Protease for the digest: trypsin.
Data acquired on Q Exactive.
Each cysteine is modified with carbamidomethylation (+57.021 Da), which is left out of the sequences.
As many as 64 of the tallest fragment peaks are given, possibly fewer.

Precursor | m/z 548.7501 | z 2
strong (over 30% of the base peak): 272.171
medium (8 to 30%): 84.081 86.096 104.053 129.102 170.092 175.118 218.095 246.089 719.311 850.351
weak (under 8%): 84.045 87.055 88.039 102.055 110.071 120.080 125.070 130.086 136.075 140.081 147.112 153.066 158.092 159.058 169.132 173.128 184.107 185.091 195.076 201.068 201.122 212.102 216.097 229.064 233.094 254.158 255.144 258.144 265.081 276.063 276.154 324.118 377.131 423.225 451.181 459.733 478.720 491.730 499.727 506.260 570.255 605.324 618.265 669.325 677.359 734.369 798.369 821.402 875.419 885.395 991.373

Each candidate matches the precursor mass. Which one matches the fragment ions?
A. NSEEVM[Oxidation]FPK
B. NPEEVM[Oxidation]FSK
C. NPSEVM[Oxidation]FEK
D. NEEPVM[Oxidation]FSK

The answer is NPSEVM[Oxidation]FEK, option C.

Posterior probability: 99%
Ions assigned:
y1-H2O	129.102
imm. M	104.053
imm. K-NH3	84.081
y1	147.112
y4	570.255
y3	423.225
y7	885.395
a1	87.055
imm. F	120.080
y5	669.325
y7-CH4SO	821.402
imm. E	102.055
y1-NH3	130.086
imm. E-H2O	84.045
b2-NH3	195.076
y6	798.369
y4-CH4SO	506.260
b2	212.102
y6-CH4SO	734.369
a2	184.107
y8 2+	491.730
y5-CH4SO	605.324
y2-H2O	258.144
y2	276.154
y8-CH4SO 2+	459.733
Another precursor seems to contribute: NMMTACDPR (2+), giving y1 175.118, b2 246.089, y2 272.171, b3 377.131, y5 618.265, y6 719.311, y7 850.351